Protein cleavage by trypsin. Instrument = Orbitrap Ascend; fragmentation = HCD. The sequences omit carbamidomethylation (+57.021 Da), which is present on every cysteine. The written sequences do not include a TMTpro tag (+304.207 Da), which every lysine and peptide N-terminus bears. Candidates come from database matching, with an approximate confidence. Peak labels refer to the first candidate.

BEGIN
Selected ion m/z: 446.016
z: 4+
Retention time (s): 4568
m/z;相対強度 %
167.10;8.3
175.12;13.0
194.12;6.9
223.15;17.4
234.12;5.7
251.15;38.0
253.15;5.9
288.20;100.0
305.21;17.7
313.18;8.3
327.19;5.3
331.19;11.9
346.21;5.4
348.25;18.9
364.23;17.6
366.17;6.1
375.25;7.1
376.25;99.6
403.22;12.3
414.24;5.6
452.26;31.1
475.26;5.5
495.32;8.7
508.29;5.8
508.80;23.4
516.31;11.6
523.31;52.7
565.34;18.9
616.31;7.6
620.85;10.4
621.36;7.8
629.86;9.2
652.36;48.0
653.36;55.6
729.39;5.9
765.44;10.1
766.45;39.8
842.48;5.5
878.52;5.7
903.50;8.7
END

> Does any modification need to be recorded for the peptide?
Modifications to report: none.

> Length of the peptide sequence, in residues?
12 residues.

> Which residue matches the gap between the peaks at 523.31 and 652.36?
It works out to 129.05, which fits glutamate (E) (residue mass 129.04).

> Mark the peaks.
175.12 = y1, 288.20 = y2, 403.22 = y3, 516.31 = y4, 653.36 = y5, 327.19 = y5^2, 766.45 = y6, 903.50 = y7, 452.26 = y7^2, 508.80 = y8^2, 565.34 = y9^2, 629.86 = y10^2, 376.25 = b1, 523.31 = b2, 652.36 = b3, 765.44 = b4, 878.52 = b5, 620.85 = y10-H2O^2, 348.25 = a1, 495.32 = a2, 223.15 = internal LH-CO, 251.15 = internal LH, 364.23 = internal LLH, 366.17 = internal HLD, 305.21 = whole tag

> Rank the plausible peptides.
- AFELLHLHLDLR [very likely]

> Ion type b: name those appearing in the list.
b1, b2, b3, b4 and b5.

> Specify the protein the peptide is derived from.
Aminopeptidase B (RNPEP, Q9H4A4, Homo sapiens), residues 33 to 44; number of other genes with the same peptide: 2.

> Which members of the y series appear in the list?
y1, y2, y3, y4, y5, y6, y7, y8, y9 and y10.